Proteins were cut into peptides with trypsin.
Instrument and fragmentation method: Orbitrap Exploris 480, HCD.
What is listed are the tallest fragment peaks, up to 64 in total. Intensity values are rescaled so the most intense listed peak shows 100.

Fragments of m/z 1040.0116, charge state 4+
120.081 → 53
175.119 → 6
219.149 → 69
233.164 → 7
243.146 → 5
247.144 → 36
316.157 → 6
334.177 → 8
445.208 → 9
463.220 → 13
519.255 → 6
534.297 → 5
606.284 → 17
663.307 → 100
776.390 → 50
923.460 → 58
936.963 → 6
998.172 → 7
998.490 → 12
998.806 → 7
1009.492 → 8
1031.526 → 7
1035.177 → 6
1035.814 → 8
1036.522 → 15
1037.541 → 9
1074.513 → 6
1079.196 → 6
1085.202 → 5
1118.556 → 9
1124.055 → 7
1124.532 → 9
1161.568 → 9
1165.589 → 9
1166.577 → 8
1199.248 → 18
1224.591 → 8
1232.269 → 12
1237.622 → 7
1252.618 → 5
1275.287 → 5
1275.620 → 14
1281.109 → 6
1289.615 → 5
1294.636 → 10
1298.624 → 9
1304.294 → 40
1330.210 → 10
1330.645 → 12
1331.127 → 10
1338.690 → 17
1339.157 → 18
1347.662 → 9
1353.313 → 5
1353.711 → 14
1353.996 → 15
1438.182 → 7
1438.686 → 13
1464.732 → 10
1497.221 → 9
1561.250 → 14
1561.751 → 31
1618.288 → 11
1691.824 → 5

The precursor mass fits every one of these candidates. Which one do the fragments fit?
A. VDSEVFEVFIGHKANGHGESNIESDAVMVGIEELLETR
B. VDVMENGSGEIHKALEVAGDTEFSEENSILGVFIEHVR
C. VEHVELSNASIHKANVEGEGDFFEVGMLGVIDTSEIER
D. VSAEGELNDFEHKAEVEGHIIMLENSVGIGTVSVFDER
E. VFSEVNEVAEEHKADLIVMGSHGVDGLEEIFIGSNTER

Candidate E, VFSEVNEVAEEHKADLIVMGSHGVDGLEEIFIGSNTER. Match counts for b and y ions: 6 for A, 4 for B, 3 for C, 3 for D and 23 for E.

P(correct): 99%
Fragment matches:
- 120.081: immonium F
- 175.119: y1
- 219.149: a2
- 247.144: b2
- 334.177: b3
- 445.208: b4-H2O
- 463.220: b4
- 519.255: y4
- 606.284: y5
- 663.307: y6
- 776.390: y7
- 923.460: y8
- 936.963: y17 2+
- 1074.513: y20 2+
- 1085.202: y30 3+
- 1124.055: y21 2+
- 1165.589: y10
- 1199.248: y33 3+
- 1232.269: y34 3+
- 1275.287: y35 3+
- 1275.620: y35 3+ isotope
- 1281.109: b24-NH3 2+
- 1289.615: b24 2+
- 1294.636: y11
- 1304.294: y36 3+
- 1353.313: y37 3+
- 1464.732: y13
- 1561.250: b29 2+
- 1561.751: y14-H2O
- 1618.288: y30-H2O 2+